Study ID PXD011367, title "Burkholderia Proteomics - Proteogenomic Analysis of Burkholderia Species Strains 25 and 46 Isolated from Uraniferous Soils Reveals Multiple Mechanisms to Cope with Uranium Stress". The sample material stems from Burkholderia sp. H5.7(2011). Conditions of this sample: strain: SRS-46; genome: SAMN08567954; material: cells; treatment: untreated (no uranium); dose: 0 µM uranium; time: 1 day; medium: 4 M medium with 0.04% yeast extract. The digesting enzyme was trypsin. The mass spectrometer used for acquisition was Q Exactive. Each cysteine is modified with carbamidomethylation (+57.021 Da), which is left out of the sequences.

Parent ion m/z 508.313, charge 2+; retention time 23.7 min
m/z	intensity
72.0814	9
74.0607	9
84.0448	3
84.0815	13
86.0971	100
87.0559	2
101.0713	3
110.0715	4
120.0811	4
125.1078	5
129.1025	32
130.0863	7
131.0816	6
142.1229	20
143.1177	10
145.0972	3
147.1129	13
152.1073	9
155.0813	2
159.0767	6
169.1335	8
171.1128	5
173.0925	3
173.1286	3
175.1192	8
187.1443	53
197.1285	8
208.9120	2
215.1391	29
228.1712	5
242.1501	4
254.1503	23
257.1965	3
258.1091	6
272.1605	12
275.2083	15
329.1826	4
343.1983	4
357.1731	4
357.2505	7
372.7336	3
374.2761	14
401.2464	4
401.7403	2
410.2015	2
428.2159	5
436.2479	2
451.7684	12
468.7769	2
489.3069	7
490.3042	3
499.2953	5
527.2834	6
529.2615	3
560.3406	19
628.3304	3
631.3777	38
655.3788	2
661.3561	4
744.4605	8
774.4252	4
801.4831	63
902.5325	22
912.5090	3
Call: LTGLAADVKK [secure, 99%]
Molecular formula: C45H82N12O14; Theoretical neutral mass: 1014.6073 Da; Intensity explained: 81%; Bond coverage: 9 of 9; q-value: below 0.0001; Neutral mass: 1014.611 Da; Residues whose order the peaks leave open: none
Ions assigned: {"y1 +K": 147.1129, "y2 +K": 275.2083, "y3 +V": 374.2761, "y4 +D": 489.3069, "y5 +A": 560.3406, "y6 +A": 631.3777, "y7 +L": 744.4605, "y7(2+)": 372.7336, "y8 +G": 801.4831, "y8(2+)": 401.2464, "y9 +T": 902.5325, "y9(2+)": 451.7684, "b2 +LT": 215.1391, "b3 +G": 272.1605, "y1-18": 129.1025, "y1-17": 130.0863, "y2-18": 257.1965, "y3-17": 357.2505, "b2-18": 197.1285, "b3-18": 254.1503, "a2": 187.1443, "internal TG-28": 131.0816, "internal GL-28": 143.1177, "internal TG": 159.0767, "internal GL": 171.1128, "internal VK": 228.1712, "internal GLA": 242.1501, "internal AAD": 258.1091, "internal DVK": 343.1983, "imm(V)": 72.0814, "imm(T)": 74.0607, "imm(K-17)": 84.0815, "imm(L/I)": 86.0971}